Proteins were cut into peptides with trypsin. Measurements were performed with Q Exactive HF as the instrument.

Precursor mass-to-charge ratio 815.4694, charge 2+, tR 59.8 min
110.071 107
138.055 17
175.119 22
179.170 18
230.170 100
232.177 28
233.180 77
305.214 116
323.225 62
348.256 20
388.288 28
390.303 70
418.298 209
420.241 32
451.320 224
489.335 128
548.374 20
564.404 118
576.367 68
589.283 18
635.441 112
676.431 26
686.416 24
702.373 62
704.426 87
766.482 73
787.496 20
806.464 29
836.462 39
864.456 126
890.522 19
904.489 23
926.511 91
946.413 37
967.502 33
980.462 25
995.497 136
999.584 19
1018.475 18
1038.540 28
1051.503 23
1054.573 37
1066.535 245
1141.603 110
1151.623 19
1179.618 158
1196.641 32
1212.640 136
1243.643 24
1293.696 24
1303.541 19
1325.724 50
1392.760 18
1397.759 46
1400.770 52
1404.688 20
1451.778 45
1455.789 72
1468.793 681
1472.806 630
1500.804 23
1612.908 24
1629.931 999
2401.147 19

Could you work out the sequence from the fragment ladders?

Precursor neutral mass is 1628.924 Da (m/z 815.4694, charge state 2+).

y ladder, starting at 19.018 for water plus a proton, read from the C-terminus:
y1 451.320: +432.302 = K(+304.21)
y2 564.404: +113.084 = L/I
y3 635.441: +71.037 = A
y4 766.482: +131.041 = M
y5 926.511: +160.029 = C(+57.02)
y6 1054.573: +128.062 = Q
y7 1141.603: +87.030 = S
y8 1212.640: +71.037 = A
The last y ion falls 417.29 short of MH+, which corresponds to L/I with the terminal +304.21

b ladder, starting at 1.007 for a proton, read from the N-terminus:
b1 418.298: +417.291 = L/I with the terminal +304.21
b2 489.335: +71.037 = A
b3 576.367: +87.032 = S
b4 704.426: +128.059 = Q
b5 864.456: +160.030 = C(+57.02)
b6 995.497: +131.041 = M
b7 1066.535: +71.038 = A
b8 1179.618: +113.083 = L/I
Beyond the last b ion, up to the whole peptide (MH+, less water): 432.30 = K(+304.21)

The matched peptide reads (tmtpro)-LASQC(cam)MALK(tmtpro) and has a calculated mass of 1628.924 Da. Telling L from I takes more than these masses.

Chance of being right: 0.99
Peaks accounted for: [(451.320, "y1"), (564.404, "y2"), (635.441, "y3"), (766.482, "y4"), (926.511, "y5"), (1054.573, "y6"), (1141.603, "y7"), (1212.640, "y8"), (418.298, "b1"), (489.335, "b2"), (576.367, "b3"), (704.426, "b4"), (864.456, "b5"), (995.497, "b6"), (1066.535, "b7"), (1179.618, "b8"), (686.416, "b4-H2O"), (390.303, "a1"), (548.374, "a3"), (676.431, "a4"), (836.462, "a5"), (967.502, "a6"), (1038.540, "a7"), (1151.623, "a8"), (806.464, "precursor-H2O^2"), (1629.931, "precursor"), (305.214, "intact tag")]